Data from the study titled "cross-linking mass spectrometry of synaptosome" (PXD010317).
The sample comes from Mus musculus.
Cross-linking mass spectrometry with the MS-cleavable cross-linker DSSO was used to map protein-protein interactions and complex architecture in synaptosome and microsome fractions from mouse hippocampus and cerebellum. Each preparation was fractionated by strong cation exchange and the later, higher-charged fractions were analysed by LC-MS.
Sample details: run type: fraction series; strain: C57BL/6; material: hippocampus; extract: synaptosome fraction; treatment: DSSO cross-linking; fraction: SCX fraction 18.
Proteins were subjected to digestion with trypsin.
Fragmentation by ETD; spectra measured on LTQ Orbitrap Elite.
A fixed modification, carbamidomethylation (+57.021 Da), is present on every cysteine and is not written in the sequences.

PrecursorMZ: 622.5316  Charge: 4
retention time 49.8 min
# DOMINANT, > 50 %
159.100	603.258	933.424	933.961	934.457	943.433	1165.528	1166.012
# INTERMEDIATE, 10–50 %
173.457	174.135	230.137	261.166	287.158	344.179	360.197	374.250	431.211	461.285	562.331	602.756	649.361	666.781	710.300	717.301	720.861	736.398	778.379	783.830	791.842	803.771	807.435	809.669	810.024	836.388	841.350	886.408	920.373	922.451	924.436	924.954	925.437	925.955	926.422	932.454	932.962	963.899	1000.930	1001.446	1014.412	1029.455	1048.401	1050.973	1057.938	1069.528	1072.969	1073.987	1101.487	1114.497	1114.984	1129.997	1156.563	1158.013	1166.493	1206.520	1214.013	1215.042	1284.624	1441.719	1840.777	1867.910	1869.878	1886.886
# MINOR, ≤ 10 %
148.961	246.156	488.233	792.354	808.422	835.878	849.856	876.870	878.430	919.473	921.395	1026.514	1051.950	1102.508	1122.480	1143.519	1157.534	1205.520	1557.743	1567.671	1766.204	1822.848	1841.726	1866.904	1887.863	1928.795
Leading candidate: RSLSTSSADFSQRDDTNDGSGGAR, 99%
PTMs: none
Molecular formula: C96H155N35O43
Calculated monoisotopic mass: 2486.1018 Da
Precursor mass error: -1.8 ppm
Backbone bonds with an ion: 23 of 23
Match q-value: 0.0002
What each peak is:
- y2 +AR, 246.156
- y4 +GG, 360.197
- z1 +R, 159.100
- z2 +A, 230.137
- z3 +G, 287.158
- z4 +G, 344.179
- z5 +S, 431.211
- z6 +G, 488.233
- z7 +D, 603.258
- z8 +N, 717.301
- z11 +DDT, 1048.401
- z12^2+ +R, 602.756
- z13^2+ +Q, 666.781
- z14^2+ +S, 710.300
- z15^2+ +F, 783.830
- z16^2+ +D, 841.350
- z17^2+ +A, 876.870
- z18^2+ +S, 920.373
- z19^2+ +S, 963.899
- z20^2+ +T, 1014.412
- z21^2+ +S, 1057.938
- z22^2+ +L, 1114.497
- z23^2+ +S, 1158.013
- c1 +R, 174.135
- c2 +S, 261.166
- c3 +L, 374.250
- c4 +S, 461.285
- c5 +T, 562.331
- c6 +S, 649.361
- c7 +S, 736.398
- c8 +A, 807.435
- c9 +D, 922.451
- c10 +F, 1069.528
- c11 +S, 1156.563
- c12 +Q, 1284.624
- c13^2+ +R, 720.861
- c14^2+ +D, 778.379
- c15^2+ +D, 835.878
- c16^2+ +T, 886.408
- c17^2+ +N, 943.433
- c18^2+ +D, 1000.930
- c19^2+ +G, 1029.455
- c20^2+ +S, 1072.969
- c21^2+ +G, 1101.487
- c22^2+ +G, 1129.997
- c23^2+ +A, 1165.528
- z15+H, 1567.671
- z18+H, 1840.777